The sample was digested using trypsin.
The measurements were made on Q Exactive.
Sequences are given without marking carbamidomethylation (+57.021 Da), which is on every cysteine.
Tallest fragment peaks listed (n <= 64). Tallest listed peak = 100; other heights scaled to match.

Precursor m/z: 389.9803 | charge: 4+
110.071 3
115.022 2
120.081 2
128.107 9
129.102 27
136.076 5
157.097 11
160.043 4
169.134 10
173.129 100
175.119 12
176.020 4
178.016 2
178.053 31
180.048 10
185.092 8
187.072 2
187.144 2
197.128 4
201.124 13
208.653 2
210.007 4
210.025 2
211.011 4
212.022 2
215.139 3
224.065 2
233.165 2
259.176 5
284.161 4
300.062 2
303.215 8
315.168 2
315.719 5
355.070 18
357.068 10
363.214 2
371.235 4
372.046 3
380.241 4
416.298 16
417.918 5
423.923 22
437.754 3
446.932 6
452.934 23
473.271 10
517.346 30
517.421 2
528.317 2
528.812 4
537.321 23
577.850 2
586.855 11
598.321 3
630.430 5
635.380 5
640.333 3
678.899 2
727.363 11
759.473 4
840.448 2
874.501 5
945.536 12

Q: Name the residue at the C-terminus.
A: Arginine (R)

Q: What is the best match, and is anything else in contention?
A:
1) SISPVKADELTLKR (confidence 0.99)

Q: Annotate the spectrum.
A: 175.119 is y1; 303.215 is y2; 416.298 is y3; 208.653 is y3 2+; 517.346 is y4; 259.176 is y4 2+; 630.430 is y5; 315.719 is y5 2+; 759.473 is y6; 380.241 is y6 2+; 874.501 is y7; 437.754 is y7 2+; 945.536 is y8; 473.271 is y8 2+; 537.321 is y9 2+; 586.855 is y10 2+; 635.380 is y11 2+; 423.923 is y11 3+; 678.899 is y12 2+; 452.934 is y12 3+; 201.124 is b2; 371.235 is y6-H2O 2+; 528.317 is y9-H2O 2+; 528.812 is y9-NH3 2+; 577.850 is y10-H2O 2+; 173.129 is a2; 157.097 is SP-CO internal; 169.134 is PV-CO internal; 185.092 is SP internal; 187.072 is AD internal; 187.144 is LT-CO internal; 197.128 is PV internal; 215.139 is LT internal; 284.161 is SPV internal; 315.168 is KAD internal; 640.333 is PVKADE internal